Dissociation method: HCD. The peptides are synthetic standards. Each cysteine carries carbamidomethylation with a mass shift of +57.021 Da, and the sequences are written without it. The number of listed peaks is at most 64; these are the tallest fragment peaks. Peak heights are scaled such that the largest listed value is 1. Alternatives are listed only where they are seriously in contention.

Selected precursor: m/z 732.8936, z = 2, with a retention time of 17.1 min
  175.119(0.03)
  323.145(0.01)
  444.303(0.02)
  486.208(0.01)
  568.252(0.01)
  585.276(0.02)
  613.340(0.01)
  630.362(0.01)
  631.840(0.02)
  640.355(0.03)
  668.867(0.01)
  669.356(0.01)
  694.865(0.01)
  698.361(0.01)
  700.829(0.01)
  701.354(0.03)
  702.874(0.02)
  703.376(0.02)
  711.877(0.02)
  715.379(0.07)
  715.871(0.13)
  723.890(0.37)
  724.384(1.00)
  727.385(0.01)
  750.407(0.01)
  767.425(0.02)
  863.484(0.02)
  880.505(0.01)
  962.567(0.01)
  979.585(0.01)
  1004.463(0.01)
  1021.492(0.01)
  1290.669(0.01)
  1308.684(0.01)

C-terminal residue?
R = arginine.

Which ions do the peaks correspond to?
y1 = 175.119, y3 = 444.303, y5 = 630.362, y6 = 767.425, y7 = 880.505, y8 = 979.585, y10^2 = 640.355, y11^2 = 668.867, b3 = 323.145, b4 = 486.208, b5 = 585.276, b6 = 698.361, b9 = 1021.492, b11 = 1290.669, y5-NH3 = 613.340, y6-NH3 = 750.407, y7-NH3 = 863.484, y10-NH3^2 = 631.840, b5-NH3 = 568.252, b9-NH3 = 1004.463, precursor-H2O^2 = 723.890, precursor-NH3^2 = 724.384

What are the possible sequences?
QGHYVIHGERLR - 99%

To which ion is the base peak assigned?
m/z 724.384: precursor-NH3^2, the whole peptide after loss of ammonia.

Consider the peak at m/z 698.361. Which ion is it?
Assignment for m/z 698.361: b6, i.e. the first 6 residues (QGHYVI), charge 1+.